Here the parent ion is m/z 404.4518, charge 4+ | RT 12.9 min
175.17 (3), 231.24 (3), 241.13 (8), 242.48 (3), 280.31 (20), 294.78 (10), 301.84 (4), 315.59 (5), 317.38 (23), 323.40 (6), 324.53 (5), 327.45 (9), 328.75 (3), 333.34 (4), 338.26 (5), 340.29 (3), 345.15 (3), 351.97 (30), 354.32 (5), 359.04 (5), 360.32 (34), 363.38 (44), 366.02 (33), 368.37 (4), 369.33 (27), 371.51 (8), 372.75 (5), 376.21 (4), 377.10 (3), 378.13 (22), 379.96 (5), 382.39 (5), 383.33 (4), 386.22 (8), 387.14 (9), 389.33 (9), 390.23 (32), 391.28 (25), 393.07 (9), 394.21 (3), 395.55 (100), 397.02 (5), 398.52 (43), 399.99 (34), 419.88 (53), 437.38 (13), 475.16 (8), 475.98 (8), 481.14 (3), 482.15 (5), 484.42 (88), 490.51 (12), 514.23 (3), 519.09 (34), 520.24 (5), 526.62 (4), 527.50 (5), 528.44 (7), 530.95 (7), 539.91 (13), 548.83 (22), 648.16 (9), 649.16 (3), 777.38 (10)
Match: [TMT6plex]-C[Carbamidomethyl]EEELHRQER (prob. 0.99)
Mods: a TMT 6/10/11-plex tag on the N-terminus and carbamidomethylation on C1
Theoretical neutral mass: 1613.7783 Da
Error: -0.1 ppm
Share of listed intensity explained: 52%
Bond coverage: 8 of 9
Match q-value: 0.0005
Neutral mass: 1613.778 Da
Order taken from the database: Q8-E9
Ions assigned:
175.17,y1
280.31,y6^3+
294.78,y4^2+
363.38,y5^2+
389.33,b4^2+ or b7-H2O^3+
390.23,b1
395.55,b7^3+
399.99,parent-H2O^4+
419.88,y6^2+
484.42,y7^2+
514.23,b6^2+
519.09,b2
520.24,b2 isotope
539.91,y8-H2O^2+
548.83,y8^2+
648.16,b3
649.16,b3 isotope
777.38,b4

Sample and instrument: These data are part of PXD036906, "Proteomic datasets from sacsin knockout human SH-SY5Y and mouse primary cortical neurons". The analysed material came from Mus musculus. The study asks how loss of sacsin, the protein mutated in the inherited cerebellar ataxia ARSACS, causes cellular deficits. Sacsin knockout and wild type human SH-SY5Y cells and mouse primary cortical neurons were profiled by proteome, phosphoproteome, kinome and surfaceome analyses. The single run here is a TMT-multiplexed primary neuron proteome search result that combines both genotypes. Peptides were produced with trypsin as the protease. Method used for fragmentation: CID. Fragment tolerance: 0.5 m/z.